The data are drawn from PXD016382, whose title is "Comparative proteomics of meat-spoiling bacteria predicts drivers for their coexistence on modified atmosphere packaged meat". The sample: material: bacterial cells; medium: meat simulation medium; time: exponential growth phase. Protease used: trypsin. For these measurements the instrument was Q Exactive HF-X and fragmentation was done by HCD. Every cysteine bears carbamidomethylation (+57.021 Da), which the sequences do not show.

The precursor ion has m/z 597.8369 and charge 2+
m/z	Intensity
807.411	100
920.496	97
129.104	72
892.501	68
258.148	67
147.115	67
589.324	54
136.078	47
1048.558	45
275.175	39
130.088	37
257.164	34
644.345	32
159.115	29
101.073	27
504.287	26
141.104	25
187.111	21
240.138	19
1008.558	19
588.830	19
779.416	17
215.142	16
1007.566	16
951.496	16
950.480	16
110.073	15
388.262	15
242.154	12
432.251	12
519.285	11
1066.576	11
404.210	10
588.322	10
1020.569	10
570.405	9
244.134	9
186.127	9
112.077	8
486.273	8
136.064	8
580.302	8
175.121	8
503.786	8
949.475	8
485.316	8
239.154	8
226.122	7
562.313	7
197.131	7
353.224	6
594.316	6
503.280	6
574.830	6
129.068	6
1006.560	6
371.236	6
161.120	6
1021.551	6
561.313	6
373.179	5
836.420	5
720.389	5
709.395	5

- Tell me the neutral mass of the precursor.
  A neutral mass of 1193.659 Da follows from (m/z − 1.00728) × 2.

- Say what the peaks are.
  147.115 y1 +K; 275.175 y2 +Q; 388.262 y3 +I; 709.395 y6 +TGY; 486.273 b4; 644.345 b6 +TG; 807.411 b7 +Y; 404.210 b7 2+; 920.496 b8 +I; 1048.558 b9 +Q; 129.104 y1-H2O; 130.088 y1-NH3; 257.164 y2-H2O; 258.148 y2-NH3; 371.236 y3-NH3; 779.416 a7; 892.501 a8; 588.830 p-H2O 2+; 589.324 p-NH3 2+; 242.154 int. IQ; 101.073 immonium Q; 136.078 immonium Y

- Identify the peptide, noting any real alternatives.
  RLSETGYIQK (prob. 0.99)